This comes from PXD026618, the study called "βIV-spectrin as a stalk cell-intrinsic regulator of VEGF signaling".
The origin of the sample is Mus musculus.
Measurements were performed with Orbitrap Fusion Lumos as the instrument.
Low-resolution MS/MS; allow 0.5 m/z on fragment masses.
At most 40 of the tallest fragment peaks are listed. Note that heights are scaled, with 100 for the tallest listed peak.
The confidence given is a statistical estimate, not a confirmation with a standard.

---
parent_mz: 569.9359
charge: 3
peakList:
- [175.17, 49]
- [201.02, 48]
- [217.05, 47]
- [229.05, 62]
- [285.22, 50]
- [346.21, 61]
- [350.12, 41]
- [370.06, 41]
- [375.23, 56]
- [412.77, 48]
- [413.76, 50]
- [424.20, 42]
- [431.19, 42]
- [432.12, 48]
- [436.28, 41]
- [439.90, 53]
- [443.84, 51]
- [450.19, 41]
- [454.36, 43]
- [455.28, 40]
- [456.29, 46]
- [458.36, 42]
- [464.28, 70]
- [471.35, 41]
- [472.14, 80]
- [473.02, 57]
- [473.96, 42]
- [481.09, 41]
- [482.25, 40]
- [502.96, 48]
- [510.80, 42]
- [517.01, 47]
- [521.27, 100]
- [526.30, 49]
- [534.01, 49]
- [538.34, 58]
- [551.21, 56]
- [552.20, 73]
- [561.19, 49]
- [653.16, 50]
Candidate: none found